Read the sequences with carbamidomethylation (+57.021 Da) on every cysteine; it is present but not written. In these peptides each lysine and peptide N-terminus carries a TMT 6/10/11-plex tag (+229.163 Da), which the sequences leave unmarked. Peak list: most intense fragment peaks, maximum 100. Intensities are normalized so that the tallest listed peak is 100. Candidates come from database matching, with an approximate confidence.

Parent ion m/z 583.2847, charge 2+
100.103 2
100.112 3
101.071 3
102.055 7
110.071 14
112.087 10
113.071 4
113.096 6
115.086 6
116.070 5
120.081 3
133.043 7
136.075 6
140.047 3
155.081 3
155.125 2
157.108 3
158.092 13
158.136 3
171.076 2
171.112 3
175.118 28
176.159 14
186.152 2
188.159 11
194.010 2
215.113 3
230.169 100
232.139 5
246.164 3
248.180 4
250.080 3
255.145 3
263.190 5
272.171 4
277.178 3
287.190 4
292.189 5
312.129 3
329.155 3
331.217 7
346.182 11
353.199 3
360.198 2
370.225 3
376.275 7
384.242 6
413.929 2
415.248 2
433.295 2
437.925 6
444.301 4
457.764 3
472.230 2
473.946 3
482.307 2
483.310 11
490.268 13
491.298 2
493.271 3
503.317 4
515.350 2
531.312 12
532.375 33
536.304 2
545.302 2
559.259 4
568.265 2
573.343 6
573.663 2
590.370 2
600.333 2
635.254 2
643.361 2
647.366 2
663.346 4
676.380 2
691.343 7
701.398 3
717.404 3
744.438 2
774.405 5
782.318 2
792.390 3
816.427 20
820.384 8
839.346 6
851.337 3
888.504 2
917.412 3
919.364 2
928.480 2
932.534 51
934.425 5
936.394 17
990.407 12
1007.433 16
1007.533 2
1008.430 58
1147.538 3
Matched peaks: 175.118 = y1 | 232.139 = y2 | 346.182 = y3 | 635.254 = y5 | 782.318 = y6 | 839.346 = y7 | 384.242 = b2 | 531.312 = b3 | 691.343 = b4 | 820.384 = b5 | 934.425 = b6 | 157.108 = y1-H2O | 158.092 = y1-NH3 | 215.113 = y2-NH3 | 329.155 = y3-NH3 | 503.317 = a3 | 663.346 = a4 | 792.390 = a5 | 102.055 = Imm-E | 112.087 = Imm-R-NH3 | 120.081 = Imm-F | 133.043 = Imm-C(cam) | 230.169 = cleaved tag
Rank 1: PGFCENGR - 0.99
Modifications: only the fixed ones
Mass error: -0.0 ppm
Explained intensity: 35%
Backbone bonds with an ion: 7 of 7
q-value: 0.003
Observed mass: 1164.555 Da
Specificity: one end was not made by the enzyme
Order taken from the database: none

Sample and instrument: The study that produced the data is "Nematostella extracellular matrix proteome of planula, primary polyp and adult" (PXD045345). Sample: Nematostella vectensis. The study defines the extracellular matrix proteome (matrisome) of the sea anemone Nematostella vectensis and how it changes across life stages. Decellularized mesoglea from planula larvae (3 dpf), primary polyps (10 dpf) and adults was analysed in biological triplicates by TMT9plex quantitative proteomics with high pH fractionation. Recorded for this sample: material: decellularized mesoglea (extracellular matrix). Proteins were proteolysed with trypsin. The mass spectrometer used for acquisition was Q Exactive.